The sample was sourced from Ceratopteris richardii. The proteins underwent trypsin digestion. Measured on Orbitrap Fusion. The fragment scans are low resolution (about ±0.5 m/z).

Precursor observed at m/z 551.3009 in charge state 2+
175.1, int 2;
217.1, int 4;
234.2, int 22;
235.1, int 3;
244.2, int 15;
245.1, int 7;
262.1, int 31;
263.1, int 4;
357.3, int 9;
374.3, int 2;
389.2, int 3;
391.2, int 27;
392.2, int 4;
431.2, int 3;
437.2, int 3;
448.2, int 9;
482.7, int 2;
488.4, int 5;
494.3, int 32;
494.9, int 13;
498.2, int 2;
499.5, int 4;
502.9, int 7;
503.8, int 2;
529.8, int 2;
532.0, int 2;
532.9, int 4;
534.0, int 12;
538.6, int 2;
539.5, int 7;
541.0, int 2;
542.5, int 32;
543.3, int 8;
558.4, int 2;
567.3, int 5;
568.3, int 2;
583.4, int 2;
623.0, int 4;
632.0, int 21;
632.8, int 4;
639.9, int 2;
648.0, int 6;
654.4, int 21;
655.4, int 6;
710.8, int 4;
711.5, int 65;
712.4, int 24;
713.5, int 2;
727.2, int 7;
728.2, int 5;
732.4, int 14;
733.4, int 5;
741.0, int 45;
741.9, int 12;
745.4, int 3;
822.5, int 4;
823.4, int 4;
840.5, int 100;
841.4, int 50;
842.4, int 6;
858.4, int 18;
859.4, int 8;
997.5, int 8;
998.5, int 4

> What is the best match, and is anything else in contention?
NFEGPSLLPK
Reliability: 99%

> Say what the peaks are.
244.2 y2, 357.3 y3, 654.4 y6, 711.5 y7, 840.5 y8, 494.3 y9++, 262.1 b2, 391.2 b3, 448.2 b4, 745.4 b7, 858.4 b8, 822.5 y8-H2O, 374.3 b3-NH3, 431.2 b4-NH3, 234.2 a2, 542.5 p-H2O++, 392.2 b3 M+1, 655.4 y6 M+1, 712.4 y7 M+1, 841.4 y8 M+1, 859.4 b8 M+1

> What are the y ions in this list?
y2, y3, y6, y7, y8 and y9.

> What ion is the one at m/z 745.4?
m/z 745.4 is labelled b7, which refers to the first 7 residues (NFEGPSL), charge 1+.

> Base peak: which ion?
Identity of m/z 840.5: y8 - the last 8 residues (EGPSLLPK), charge 1+.